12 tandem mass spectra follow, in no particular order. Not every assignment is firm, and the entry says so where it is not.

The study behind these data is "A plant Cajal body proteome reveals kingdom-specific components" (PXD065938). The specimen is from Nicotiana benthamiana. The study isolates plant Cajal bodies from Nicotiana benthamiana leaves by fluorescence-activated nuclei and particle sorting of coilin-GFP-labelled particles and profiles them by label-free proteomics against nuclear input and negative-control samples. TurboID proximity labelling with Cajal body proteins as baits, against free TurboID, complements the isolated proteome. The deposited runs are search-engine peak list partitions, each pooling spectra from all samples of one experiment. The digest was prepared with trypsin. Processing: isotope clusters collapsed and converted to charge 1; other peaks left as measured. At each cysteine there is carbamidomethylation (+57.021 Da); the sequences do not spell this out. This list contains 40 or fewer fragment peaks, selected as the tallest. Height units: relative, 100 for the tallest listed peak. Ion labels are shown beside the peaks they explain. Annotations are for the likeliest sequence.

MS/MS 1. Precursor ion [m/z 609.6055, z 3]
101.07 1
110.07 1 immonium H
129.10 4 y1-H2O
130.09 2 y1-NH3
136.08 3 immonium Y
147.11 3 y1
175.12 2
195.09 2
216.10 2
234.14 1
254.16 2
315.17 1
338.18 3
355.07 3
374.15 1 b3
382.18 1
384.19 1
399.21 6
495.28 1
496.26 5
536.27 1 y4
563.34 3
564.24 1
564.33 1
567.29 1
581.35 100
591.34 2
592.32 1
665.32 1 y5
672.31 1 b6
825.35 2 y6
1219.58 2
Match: GH(ox)YLNATAGTCEEM(ox)IK (speculative)

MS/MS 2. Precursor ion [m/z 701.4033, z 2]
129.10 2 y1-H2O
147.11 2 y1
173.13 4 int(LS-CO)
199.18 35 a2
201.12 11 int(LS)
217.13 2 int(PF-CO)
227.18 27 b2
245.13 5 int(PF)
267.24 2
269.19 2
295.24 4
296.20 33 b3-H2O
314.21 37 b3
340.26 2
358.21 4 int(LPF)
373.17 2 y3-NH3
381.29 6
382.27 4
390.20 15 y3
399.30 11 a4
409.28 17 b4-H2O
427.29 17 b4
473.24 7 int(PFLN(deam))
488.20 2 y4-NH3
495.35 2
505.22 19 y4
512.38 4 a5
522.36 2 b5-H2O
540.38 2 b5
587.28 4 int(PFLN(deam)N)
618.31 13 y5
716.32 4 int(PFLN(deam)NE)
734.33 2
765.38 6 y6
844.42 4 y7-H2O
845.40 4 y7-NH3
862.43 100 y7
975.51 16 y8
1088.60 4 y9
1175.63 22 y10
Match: ILSLLPFLN(deam)NEK (firm)

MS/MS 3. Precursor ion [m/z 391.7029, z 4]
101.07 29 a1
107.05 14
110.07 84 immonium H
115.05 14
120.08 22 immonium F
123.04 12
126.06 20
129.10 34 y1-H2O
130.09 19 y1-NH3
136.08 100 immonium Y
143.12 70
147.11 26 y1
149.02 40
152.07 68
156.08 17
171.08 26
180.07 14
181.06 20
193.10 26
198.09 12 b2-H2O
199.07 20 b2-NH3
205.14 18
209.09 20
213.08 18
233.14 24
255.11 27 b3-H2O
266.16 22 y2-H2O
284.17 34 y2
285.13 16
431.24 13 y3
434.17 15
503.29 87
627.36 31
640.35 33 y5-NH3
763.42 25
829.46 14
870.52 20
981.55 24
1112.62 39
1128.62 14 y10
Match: QSGYGGQTKP(ox)IFHK (speculative)

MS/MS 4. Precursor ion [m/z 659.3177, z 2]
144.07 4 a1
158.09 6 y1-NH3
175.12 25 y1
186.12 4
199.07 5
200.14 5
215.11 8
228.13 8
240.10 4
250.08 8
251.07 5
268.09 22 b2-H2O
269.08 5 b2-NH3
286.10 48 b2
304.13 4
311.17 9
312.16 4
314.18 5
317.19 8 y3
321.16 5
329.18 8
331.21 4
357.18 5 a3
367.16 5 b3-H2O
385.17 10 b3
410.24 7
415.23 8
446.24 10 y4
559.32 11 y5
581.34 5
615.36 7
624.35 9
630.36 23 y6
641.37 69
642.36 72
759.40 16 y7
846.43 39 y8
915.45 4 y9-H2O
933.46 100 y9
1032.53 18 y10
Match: (ac)-ENVSSEALEAAR (fair)

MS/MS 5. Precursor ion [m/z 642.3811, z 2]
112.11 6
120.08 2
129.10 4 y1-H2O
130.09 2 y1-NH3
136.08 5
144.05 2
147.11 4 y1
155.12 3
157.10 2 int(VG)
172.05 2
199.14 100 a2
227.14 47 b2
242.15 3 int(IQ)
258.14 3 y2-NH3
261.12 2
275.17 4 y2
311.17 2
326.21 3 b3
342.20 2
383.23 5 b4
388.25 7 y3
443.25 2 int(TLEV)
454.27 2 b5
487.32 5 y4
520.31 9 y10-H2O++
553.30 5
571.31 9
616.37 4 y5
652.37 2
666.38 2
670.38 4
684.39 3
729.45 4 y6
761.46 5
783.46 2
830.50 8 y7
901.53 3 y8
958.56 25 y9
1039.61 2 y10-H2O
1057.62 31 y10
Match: (+26)-SIVGATLEVIQK (fair)

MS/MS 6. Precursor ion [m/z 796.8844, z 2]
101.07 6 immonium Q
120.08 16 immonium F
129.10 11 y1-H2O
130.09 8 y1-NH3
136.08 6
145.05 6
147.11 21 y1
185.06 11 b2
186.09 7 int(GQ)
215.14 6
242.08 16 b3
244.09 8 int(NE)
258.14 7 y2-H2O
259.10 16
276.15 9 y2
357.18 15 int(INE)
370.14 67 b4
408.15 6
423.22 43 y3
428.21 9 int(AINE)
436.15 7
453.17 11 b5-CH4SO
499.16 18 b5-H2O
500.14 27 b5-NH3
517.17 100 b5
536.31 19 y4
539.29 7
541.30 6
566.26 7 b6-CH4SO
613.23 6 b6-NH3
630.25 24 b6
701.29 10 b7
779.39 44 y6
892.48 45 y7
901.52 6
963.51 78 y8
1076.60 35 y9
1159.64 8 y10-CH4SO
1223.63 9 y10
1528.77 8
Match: SN(-nh3)GQM(ox)LAINEIFEK (tentative) / SNGQ(-nh3)M(ox)LAINEIFEK (speculative)
Too few site-determining ions to place the modification firmly.

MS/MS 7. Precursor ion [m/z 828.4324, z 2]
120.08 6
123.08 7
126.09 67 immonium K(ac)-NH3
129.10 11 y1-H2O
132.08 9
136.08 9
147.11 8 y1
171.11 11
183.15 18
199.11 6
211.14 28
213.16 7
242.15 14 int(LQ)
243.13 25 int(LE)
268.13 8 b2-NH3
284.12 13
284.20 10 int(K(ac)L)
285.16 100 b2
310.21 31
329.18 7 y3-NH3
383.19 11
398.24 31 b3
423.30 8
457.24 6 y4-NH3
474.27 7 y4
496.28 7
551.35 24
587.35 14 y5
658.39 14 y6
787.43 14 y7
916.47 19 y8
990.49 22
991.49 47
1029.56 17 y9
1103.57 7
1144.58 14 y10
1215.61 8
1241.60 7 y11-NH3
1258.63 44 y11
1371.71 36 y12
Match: NK(ac)LNDLEEALQQAK (fair) / (ac)-NKLNDLEEALQQAK (speculative)
Too few site-determining ions to place the modification firmly.

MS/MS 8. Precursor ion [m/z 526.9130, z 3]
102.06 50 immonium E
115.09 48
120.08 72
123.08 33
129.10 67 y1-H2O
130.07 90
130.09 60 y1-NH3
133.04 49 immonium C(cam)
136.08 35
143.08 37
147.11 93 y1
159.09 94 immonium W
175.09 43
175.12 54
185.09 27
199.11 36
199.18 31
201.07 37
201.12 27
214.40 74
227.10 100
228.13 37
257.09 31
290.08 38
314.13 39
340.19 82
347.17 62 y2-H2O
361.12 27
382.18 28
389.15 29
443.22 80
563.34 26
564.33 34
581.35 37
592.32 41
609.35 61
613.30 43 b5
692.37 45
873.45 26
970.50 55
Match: WSPELAAACEVW(diox)K (speculative)

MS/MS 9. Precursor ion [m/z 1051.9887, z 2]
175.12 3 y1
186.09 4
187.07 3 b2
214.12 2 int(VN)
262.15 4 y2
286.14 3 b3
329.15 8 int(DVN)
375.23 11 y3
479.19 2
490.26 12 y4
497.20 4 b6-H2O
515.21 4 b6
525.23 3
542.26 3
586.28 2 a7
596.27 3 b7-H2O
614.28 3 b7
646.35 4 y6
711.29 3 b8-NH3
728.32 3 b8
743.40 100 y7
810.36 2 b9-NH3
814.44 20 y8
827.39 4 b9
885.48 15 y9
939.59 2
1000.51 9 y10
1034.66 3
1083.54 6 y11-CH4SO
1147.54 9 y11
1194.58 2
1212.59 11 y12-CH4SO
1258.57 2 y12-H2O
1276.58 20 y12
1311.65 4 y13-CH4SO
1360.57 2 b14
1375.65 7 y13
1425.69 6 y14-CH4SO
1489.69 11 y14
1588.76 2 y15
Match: GQ(deam)VGGDVNVEM(ox)DAAPGVDLSR (good)

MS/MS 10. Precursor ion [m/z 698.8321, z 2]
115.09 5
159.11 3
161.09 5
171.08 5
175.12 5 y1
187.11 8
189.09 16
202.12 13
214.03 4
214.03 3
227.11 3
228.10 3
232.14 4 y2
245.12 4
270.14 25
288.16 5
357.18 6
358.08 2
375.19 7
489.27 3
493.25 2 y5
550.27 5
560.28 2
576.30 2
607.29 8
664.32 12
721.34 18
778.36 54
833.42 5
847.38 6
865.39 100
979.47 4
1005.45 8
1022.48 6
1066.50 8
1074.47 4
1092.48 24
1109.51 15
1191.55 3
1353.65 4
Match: M(ox)AERGGERGGFGR selected as M+1 (speculative)

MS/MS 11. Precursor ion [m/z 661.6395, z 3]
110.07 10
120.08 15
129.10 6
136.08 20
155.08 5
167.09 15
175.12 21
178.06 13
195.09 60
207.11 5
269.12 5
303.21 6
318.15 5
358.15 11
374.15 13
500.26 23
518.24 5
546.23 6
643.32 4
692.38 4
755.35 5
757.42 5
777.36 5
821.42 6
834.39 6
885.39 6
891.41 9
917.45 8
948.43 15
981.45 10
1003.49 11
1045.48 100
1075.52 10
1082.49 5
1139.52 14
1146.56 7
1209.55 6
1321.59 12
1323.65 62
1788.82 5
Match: no confident match

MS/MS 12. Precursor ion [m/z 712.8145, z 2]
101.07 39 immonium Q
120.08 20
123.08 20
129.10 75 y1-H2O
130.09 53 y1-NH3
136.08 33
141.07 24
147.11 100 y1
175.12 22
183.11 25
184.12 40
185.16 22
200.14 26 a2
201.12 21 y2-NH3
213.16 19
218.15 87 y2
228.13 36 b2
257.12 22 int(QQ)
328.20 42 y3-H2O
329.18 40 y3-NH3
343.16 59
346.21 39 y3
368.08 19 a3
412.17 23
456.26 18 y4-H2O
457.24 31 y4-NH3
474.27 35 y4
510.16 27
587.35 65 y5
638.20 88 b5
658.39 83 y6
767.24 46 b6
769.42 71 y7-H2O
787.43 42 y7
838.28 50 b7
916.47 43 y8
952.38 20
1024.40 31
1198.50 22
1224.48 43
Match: LNDLEEALQQAK, carrying an iron(III) ion in place of three protons (+52.911 Da) at an undetermined site (good)